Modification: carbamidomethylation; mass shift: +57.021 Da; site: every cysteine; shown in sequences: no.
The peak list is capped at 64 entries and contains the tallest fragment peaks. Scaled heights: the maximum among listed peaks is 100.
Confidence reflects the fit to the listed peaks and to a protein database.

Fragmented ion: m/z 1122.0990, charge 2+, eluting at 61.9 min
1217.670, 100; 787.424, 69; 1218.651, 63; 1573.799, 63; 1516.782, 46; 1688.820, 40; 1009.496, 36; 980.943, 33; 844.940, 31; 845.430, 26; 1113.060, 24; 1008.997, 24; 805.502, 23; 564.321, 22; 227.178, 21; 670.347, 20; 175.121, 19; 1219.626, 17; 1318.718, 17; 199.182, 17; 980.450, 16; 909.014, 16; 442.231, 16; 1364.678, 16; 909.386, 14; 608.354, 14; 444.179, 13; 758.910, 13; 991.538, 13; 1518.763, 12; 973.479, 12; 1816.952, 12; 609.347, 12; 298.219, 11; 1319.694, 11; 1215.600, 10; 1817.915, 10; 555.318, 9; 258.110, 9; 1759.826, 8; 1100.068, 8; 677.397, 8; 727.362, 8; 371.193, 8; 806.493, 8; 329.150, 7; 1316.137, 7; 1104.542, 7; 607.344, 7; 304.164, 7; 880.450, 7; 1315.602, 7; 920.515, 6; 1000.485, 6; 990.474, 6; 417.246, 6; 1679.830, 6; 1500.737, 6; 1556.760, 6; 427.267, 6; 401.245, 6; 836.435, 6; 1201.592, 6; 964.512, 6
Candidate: IIAEGAN(+0.98)GPTTPEADKIFLER
Chance of being right: 0.99
Not ruled out: none
Modifications: deamidation on N7; Precursor error: +15.7 ppm; Matched intensity: 65%; Bonds covered: 17 of 20; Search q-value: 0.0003; Residues whose order the peaks leave open: P9-T10, P12-E13
Peak identities:
* 175.121 = y1
* 199.182 = a2
* 227.178 = b2
* 258.110 = internal AEG
* 298.219 = b3
* 304.164 = y2
* 329.150 = internal AEGA
* 371.193 = internal IAEG
* 417.246 = y3
* 555.318 = b6
* 564.321 = y4
* 670.347 = b7
* 677.397 = y5
* 727.362 = b8
* 758.910 = y13²⁺
* 787.424 = y14²⁺
* 805.502 = y6
* 836.435 = y15-NH3²⁺
* 844.940 = y15²⁺
* 880.450 = y16²⁺
* 920.515 = y7
* 973.479 = y18²⁺
* 991.538 = y8
* 1000.485 = y19-NH3²⁺
* 1008.997 = y19²⁺
* 1009.496 = b11-NH3
* 1113.060 = p-H2O²⁺
* 1217.670 = y10
* 1318.718 = y11
* 1516.782 = y13
* 1573.799 = y14
* 1679.830 = b17
* 1688.820 = y15
* 1816.952 = y17

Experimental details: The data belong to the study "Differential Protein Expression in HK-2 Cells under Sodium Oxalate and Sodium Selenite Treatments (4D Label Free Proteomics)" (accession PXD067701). Sample: Homo sapiens. Conditions of this sample: strain: HK-2; material: cells; treatment: sodium oxalate. The proteins underwent trypsin digestion. Fragmentation: HCD; instrument: Q Exactive.